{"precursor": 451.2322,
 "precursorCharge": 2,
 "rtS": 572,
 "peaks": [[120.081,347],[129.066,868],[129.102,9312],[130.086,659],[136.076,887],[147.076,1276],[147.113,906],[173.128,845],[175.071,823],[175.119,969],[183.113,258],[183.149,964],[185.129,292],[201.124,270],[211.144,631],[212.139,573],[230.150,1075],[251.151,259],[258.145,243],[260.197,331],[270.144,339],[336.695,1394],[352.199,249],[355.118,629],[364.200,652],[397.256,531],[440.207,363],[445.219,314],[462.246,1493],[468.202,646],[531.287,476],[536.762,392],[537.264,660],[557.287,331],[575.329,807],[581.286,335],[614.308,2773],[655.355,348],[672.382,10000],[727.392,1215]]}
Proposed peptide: SSLGC(cam)HLK - almost certain, 99%
Modifications: carbamidomethylation on C5 | Chemical formula: C37H64N12O12S | Theoretical neutral mass: 900.4487 Da | Explained intensity: 45% | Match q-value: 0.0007 | Taxon: Homo sapiens | Precursor neutral mass: 900.450 Da | Residues the ladder does not order: none
Fragment assignments: 129.102 y1-H2O; 614.308 y5; 147.076 a2; 727.392 y6; 147.113 y1; 175.071 b2; 130.086 y1-NH3; 364.200 y6++; 468.202 internal-LGC(cam)H; 355.118 internal-GC(cam)H; 397.256 y3; 270.144 b3-H2O; 260.197 y2; 557.287 y4; 258.145 internal-SLG

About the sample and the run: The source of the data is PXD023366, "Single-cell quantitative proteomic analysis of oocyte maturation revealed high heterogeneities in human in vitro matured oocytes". Sample origin: Homo sapiens. Proteolysis: trypsin. Note that the data were acquired on Q Exactive HF with HCD fragmentation.